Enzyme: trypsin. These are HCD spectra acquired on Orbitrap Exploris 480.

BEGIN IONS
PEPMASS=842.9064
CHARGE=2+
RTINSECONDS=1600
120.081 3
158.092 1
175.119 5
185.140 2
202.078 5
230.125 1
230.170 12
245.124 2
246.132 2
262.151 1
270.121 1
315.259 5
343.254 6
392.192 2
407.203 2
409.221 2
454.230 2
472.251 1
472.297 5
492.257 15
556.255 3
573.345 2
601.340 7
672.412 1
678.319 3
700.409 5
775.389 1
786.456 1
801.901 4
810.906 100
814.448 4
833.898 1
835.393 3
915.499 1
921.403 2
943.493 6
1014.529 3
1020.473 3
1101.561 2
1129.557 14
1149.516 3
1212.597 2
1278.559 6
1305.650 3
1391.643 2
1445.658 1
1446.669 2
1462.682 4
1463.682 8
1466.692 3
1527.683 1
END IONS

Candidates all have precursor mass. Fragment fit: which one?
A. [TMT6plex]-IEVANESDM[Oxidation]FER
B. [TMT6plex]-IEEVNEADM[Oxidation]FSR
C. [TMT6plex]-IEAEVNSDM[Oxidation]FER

Answer: B
Compare the matched b and y ions: 3 for A, 12 for B and 3 for C.

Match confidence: almost certain
Interpreted peaks:
120.081	immonium F
158.092	y1-NH3
175.119	y1
230.170	whole tag
245.124	y2-NH3
262.151	y2
315.259	a1
343.254	b1
392.192	y3-NH3
409.221	y3
472.297	b2
492.257	y4-CH4SO
556.255	y4
573.345	a3
601.340	b3
672.412	a4
678.319	y6-CH4SO
700.409	b4
786.456	a5
810.906	p-CH4SO++
814.448	b5
833.898	p-H2O++
915.499	a6
921.403	y8-CH4SO
943.493	b6
1014.529	b7
1020.473	y9-CH4SO
1101.561	a8
1129.557	b8
1149.516	y10-CH4SO
1212.597	b9-CH4SO
1278.559	y11-CH4SO